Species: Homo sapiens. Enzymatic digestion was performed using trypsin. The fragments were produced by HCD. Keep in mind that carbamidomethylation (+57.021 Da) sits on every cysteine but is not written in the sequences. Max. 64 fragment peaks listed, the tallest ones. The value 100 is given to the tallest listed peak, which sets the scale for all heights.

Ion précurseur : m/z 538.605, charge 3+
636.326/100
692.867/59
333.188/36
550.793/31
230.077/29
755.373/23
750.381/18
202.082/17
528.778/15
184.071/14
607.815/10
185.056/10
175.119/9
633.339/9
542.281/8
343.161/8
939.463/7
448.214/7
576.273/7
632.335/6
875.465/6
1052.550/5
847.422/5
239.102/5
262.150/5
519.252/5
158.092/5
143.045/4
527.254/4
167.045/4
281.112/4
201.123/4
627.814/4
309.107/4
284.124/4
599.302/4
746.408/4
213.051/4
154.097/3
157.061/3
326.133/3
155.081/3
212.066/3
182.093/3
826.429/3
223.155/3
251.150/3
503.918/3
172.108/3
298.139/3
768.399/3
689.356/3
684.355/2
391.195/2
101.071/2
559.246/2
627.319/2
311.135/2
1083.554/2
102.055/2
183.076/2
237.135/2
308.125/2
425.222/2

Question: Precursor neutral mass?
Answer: By the relation M = (m/z − 1.00728) × 3, M is 1612.793 Da.

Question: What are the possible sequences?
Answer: NDLGNPRGTLQDGTR (0.99)

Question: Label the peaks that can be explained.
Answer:
mz,ion
636.33,y12^2
692.87,y13^2
333.19,y3
550.79,y10^2
230.08,b2
750.38,y14^2
202.08,a2
607.82,y11^2
175.12,y1
542.28,y10-17^2
343.16,b3
448.21,y4
576.27,y5
847.42,y8
158.09,y1-17
627.81,y12-17^2
599.30,y11-17^2
213.05,b2-17
326.13,b3-17
212.07,b2-18
689.36,y6
684.36,y13-17^2
101.07,imm Q
559.25,y5-17
627.32,y12-18^2
1083.55,y10-17
425.22,int(GNPR)

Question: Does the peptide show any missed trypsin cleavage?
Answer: 1; cleavage was missed after R7.